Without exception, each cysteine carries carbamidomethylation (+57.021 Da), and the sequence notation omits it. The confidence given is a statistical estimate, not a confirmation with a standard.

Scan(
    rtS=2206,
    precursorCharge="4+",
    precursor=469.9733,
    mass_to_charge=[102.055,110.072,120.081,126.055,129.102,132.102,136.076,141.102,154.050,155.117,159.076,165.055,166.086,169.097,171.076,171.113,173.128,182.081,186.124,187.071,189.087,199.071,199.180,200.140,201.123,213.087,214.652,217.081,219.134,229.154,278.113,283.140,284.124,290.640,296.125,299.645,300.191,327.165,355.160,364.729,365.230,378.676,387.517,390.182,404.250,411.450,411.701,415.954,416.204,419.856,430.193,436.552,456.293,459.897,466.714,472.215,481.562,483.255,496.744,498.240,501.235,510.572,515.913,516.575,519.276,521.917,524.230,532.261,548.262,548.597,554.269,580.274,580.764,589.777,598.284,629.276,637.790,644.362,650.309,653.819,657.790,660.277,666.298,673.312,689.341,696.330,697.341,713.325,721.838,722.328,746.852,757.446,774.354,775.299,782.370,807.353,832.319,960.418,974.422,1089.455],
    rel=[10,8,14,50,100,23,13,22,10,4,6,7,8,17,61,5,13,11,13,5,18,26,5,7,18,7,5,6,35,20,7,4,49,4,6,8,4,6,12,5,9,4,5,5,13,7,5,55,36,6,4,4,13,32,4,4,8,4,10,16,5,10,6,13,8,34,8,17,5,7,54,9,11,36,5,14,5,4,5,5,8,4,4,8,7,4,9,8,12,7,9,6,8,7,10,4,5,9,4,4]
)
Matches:
  ESPADAKDAARDMN[+0.9840]GKSL (prob. 99%)
PTMs: deamidation on N14 | Calculated mass: 1875.8633 Da | Matched intensity: 45% | Backbone bonds with an ion: 13 of 17 | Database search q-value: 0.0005 | Observed mass: 1875.864 Da
Fragment annotation: 132.102 (y1+), 219.134 (y2+), 404.250 (y4+), 519.276 (y5+), 650.309 (y6+), 496.744 (y9++), 532.261 (y10++), 589.777 (y11++), 653.819 (y12++), 689.341 (y13++), 459.897 (y13+++), 746.852 (y14++), 498.240 (y14+++), 782.370 (y15++), 521.917 (y15+++), 554.269 (y16+++), 415.954 (y16++++), 217.081 (b2+), 201.123 (y2-H2O+), 580.764 (y11-H2O++), 199.071 (b2-H2O+), 296.125 (b3-H2O+), 548.262 (b11-NH3++), 102.055 (a1+), 189.087 (a2+), 284.124 (int. PAD), 355.160 (int. PADA), 430.193 (int. DAKD), 483.255 (int. PADAK), 598.284 (int. PADAKD), 416.204 (y16++++ iso1)

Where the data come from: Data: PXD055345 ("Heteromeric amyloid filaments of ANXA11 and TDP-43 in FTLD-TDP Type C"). The sample material stems from Homo sapiens. The proteins were cleaved with chymotrypsin. Fragment spectra were generated by HCD and measured on Q Exactive Plus.